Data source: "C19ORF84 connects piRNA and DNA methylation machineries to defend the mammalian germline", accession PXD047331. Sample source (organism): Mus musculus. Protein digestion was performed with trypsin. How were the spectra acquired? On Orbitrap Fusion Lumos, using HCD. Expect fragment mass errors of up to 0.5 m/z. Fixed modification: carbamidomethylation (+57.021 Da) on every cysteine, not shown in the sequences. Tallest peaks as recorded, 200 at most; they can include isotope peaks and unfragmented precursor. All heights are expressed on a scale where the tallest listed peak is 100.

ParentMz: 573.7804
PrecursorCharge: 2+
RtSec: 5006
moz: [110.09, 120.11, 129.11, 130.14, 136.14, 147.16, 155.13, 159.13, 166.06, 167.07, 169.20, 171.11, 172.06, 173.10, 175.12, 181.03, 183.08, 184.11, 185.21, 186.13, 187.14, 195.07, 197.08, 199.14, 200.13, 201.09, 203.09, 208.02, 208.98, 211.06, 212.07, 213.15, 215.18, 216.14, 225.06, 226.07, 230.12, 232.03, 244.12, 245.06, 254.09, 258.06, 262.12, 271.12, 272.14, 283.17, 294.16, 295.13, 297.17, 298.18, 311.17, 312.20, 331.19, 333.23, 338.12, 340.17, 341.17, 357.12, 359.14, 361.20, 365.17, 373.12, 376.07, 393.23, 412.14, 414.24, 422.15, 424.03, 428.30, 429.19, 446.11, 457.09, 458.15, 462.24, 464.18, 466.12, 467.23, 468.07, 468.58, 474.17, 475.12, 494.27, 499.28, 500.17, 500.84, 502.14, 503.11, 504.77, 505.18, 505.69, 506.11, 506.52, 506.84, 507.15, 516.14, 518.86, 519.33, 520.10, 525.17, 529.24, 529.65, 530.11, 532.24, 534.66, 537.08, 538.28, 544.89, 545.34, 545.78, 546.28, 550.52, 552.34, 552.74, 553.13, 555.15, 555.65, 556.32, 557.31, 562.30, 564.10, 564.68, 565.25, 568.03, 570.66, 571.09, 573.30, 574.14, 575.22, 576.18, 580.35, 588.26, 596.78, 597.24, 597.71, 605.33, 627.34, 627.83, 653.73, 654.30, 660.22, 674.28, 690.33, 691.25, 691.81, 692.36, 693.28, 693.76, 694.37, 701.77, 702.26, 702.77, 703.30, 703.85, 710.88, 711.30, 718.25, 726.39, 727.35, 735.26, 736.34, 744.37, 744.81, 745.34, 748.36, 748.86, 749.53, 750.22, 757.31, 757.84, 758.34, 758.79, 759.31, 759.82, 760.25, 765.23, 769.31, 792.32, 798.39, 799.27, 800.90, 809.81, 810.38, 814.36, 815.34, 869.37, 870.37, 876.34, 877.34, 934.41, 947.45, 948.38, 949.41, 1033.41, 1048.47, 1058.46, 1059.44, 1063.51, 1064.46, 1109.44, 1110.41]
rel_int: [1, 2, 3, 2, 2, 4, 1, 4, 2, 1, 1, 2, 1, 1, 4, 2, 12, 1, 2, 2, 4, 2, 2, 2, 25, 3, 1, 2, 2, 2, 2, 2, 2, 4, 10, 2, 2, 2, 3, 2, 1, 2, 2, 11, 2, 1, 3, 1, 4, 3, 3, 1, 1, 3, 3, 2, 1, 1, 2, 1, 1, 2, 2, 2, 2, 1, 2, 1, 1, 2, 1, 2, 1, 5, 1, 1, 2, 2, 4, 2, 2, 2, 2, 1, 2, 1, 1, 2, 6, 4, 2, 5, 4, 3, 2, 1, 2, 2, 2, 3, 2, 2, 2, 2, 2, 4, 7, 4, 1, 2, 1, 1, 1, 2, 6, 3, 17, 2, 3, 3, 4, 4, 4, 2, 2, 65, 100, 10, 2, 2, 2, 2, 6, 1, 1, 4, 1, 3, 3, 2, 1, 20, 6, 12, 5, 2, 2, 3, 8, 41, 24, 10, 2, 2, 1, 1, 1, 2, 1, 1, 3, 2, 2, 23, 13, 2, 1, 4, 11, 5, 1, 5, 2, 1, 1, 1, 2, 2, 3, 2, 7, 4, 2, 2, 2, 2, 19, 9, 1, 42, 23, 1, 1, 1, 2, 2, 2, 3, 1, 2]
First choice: AQAWDLEASR - confident
Formula: C49H75N15O17
Error: -0.3 ppm
Backbone bonds with an ion: 8 of 9
Protein's organism: Mus musculus
Observed mass: 1145.546 Da
Order taken from the database: D5-L6
Annotation: 159.13 imm(W), 175.12 y1, 183.08 b2-NH3, 200.13 b2, 254.09 b3-NH3, 262.12 y2, 271.12 b3, 333.23 y3, 429.19 a4, 462.24 y4, 538.28 y9 2+, 555.15 b5-NH3, 564.68 parent-H2O 2+, 690.33 y6, 691.25 y6 13C, 814.36 b7, 876.34 y7, 877.34 y7 13C, 947.45 y8, 948.38 y8 13C